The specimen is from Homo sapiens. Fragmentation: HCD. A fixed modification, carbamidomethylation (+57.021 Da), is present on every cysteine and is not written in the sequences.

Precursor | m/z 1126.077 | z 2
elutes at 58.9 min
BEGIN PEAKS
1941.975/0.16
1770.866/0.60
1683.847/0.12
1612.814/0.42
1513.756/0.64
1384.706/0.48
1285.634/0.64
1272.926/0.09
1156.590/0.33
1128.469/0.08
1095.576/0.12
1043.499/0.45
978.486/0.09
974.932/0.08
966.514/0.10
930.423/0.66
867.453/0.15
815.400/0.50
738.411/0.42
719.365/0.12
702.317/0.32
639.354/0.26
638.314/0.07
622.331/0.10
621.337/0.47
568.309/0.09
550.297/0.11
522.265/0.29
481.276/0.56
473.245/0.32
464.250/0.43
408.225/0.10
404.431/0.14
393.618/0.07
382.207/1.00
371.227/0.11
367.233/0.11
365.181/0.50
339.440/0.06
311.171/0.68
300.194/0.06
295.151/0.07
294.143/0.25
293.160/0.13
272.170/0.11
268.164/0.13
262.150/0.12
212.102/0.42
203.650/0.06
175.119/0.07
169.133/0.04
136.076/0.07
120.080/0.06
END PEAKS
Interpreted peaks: 175.119 y1 | 272.170 y2 | 473.245 y4 | 702.317 y6 | 815.400 y7 | 930.423 y8 | 1043.499 y9 | 1156.590 y10 | 1285.634 y11 | 1384.706 y12 | 1513.756 y13 | 1612.814 y14 | 1683.847 y15 | 1770.866 y16 | 212.102 b2 | 311.171 b3 | 382.207 b4 | 481.276 b5 | 568.309 b6 | 738.411 b8 | 867.453 b9 | 966.514 b10 | 1095.576 b11 | 293.160 b3-18 | 294.143 b3-17 | 365.181 b4-17 | 464.250 b5-17 | 550.297 b6-18 | 621.337 b7-18 | 268.164 int PVA | 367.233 int PVAV
Shortlist:
* NPVAVSAVEVEILDINDNSPR, 99%
Modifications: none
Molecular formula: C96H159N27O35
Calculated monoisotopic mass: 2250.1492 Da
Intensity explained: 83%
From protein: Protocadherin alpha-C2 (PCDHAC2, Q9Y5I4)
Order not shown by the fragments: N1-P2, N16-D17, N18-S19